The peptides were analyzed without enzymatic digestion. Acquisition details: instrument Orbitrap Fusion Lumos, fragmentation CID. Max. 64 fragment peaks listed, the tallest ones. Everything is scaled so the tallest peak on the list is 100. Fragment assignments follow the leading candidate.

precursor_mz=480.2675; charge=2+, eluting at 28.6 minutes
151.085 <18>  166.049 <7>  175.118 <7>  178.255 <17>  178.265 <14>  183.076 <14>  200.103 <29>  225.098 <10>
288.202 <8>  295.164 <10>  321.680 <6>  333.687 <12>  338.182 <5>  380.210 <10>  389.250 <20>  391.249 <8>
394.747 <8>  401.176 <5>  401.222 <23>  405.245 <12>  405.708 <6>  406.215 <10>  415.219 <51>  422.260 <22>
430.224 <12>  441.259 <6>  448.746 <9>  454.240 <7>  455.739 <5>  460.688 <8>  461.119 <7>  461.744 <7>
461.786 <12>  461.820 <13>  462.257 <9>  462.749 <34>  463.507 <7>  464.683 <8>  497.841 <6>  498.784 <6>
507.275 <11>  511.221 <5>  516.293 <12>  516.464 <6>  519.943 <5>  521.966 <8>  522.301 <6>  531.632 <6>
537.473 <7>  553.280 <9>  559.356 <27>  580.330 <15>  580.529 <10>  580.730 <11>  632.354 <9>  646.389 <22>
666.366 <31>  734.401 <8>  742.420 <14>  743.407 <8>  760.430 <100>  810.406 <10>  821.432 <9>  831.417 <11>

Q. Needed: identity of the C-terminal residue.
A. R, that is, arginine.

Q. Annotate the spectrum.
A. 175.118 (y1), 183.076 (b2-17), 200.103 (b2), 288.202 (y2), 389.250 (y3), 401.176 (b4), 559.356 (y5), 646.389 (y6), 742.420 (y7-18), 743.407 (y7-17), 760.430 (y7)

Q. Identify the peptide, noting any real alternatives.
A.
1) AQNSGLTLR 98%